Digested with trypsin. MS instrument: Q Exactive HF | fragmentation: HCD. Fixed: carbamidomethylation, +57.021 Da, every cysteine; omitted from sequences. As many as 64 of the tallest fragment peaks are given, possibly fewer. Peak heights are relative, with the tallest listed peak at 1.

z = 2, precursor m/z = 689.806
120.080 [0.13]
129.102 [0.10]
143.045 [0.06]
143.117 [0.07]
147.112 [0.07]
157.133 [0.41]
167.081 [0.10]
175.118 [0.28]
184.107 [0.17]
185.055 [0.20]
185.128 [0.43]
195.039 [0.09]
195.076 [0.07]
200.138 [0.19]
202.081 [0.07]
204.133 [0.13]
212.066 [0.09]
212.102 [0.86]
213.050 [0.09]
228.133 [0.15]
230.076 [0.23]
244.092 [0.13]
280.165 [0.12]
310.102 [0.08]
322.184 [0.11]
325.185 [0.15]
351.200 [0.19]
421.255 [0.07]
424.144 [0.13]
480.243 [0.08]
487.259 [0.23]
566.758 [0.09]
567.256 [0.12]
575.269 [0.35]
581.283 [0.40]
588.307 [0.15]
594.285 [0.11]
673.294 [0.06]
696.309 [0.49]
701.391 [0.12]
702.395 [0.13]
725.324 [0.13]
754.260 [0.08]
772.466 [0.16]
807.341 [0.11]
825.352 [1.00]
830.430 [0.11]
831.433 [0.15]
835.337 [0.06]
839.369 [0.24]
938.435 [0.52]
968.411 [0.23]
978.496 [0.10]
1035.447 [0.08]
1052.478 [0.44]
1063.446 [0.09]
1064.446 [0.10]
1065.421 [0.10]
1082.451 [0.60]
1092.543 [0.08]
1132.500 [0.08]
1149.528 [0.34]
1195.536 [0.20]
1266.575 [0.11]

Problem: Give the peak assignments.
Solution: 120.080 (F immonium) | 175.118 (y(1)) | 184.107 (internal NP-CO) | 200.138 (internal NI-CO) | 202.081 (a(2)) | 212.066 (b(2)-H2O) | 212.102 (internal NP) | 213.050 (b(2)-NH3) | 228.133 (internal NI) | 230.076 (b(2)) | 310.102 (b(3)-NH3) | 322.184 (y(2)) | 325.185 (internal PNI) | 421.255 (y(3)) | 424.144 (b(4)-NH3) | 566.758 (y(9)-NH3 2+) | 567.256 (y(9)-NH3 2+ 13C) | 575.269 (y(9) 2+) | 581.283 (y(4)) | 696.309 (y(5)) | 807.341 (y(6)-H2O) | 825.352 (y(6)) | 938.435 (y(7)) | 1035.447 (y(8)-NH3) | 1052.478 (y(8)) | 1132.500 (y(9)-NH3) | 1149.528 (y(9))

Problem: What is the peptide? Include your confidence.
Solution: DNPNIEDCVFR
Est. probability: 99%
Could also be: none
Another precursor seems to contribute: IAINENMNEFGK, charge 2, m/z 690.33; its peaks: 147.112 (y(1)) | 185.128 (b(2)) | 204.133 (y(2)) | 351.200 (y(3)) | 480.243 (y(4)) | 594.285 (y(5)) | 725.324 (y(6)) | 839.369 (y(7)) | 968.411 (y(8)) | 1082.451 (y(9)) | 1195.536 (y(10)) | 1266.575 (y(11))